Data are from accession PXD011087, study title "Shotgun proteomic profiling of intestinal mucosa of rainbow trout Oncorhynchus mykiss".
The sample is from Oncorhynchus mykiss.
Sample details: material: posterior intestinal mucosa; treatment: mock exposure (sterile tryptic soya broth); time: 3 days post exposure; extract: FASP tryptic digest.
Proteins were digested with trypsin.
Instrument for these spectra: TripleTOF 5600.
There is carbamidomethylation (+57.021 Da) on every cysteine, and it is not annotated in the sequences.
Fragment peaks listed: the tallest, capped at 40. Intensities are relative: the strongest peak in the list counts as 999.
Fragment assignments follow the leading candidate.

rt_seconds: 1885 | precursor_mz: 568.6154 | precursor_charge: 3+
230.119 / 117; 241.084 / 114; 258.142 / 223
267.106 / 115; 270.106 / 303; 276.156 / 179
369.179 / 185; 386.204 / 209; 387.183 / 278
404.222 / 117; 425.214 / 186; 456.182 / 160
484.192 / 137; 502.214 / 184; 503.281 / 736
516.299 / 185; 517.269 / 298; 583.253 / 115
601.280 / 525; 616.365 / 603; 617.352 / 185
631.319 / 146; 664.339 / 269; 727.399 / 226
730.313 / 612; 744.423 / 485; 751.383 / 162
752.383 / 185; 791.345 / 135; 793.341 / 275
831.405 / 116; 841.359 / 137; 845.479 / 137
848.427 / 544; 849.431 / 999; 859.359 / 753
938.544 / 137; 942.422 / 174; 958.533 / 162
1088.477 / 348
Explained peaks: 859.359 is b(7); 503.281 is y(4); 730.313 is b(6); 616.365 is y(5); 601.280 is b(5); 744.423 is y(6); 1088.477 is b(9); 387.183 is b(3); 727.399 is y(6)-NH3; 258.142 is b(2); 386.204 is y(3)-H2O; 369.179 is b(3)-H2O; 502.214 is b(4); 276.156 is y(2); 942.422 is b(8)-H2O; 841.359 is b(7)-H2O; 845.479 is y(7); 404.222 is y(3)
Assignment: KEEDVEETQIVQEK - secure
Modifications: none; Molecular formula: C71H118N18O30; Precursor mass error: -1.0 ppm; Cleavages seen: 11 of 13; From protein: Caldesmon 1b (GSONMT00008541001, A0A060YIA7); Observed mass: 1702.824 Da